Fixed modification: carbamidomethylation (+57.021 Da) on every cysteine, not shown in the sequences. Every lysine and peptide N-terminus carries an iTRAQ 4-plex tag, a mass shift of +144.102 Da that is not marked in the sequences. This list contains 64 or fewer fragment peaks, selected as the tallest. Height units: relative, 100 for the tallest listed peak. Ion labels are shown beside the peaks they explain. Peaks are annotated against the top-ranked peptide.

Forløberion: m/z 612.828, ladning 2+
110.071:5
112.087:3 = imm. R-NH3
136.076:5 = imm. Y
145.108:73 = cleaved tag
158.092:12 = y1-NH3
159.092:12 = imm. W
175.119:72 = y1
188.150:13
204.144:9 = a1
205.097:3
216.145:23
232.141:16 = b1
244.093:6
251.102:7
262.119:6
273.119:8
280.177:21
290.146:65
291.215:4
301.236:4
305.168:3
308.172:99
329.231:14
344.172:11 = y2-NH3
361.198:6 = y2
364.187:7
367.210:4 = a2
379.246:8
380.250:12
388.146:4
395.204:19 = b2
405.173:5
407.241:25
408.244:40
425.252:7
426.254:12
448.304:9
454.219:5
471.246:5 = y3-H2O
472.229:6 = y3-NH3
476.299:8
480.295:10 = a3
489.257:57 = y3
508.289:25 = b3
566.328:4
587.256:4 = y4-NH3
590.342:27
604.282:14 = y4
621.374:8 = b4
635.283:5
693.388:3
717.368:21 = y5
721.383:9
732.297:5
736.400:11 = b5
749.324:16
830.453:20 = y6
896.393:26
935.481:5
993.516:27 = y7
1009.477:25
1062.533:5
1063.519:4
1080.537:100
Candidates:
1) SYLIDQWR (prob. 99%)
Theoretical neutral mass: 1223.6421 Da
Explained intensity: 41%
Backbone bonds with an ion: 7 of 7
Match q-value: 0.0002
Taxon: Mus musculus

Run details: Organism: Mus musculus. The sample: material: sperm; itraq mix: Cmtm4 knockout and wild type. Cleavage enzyme: trypsin. Instrument: Q Exactive.